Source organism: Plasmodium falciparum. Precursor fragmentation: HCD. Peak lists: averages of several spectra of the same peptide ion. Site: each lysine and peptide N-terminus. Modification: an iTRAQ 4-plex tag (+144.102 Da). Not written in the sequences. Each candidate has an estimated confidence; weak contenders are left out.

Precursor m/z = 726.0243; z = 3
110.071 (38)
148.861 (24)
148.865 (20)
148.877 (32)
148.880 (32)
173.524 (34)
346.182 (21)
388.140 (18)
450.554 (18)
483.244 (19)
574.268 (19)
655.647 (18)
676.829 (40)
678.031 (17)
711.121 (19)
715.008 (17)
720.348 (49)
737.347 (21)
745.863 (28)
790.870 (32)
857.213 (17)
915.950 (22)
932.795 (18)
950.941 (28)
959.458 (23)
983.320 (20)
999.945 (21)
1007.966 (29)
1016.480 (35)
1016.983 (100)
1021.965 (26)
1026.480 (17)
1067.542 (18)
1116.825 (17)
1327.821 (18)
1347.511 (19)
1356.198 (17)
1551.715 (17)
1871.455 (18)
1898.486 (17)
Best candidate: NSNNIHGNRNSNNIHGNR [0.90]
Modifications: only the fixed ones
Matched intensity: 29%
Bond coverage: 7 of 17
Order not shown by the fragments: I5-S11, G16-R18
Peak identities:
- p-NH3+++, 720.348
- b11++, 676.829
- imm. H, 110.071
- b13++, 790.870
- y17-NH3++, 950.941
- y17++, 959.458
- b15++, 915.950
- b2, 346.182
- y4, 483.244
- b4, 574.268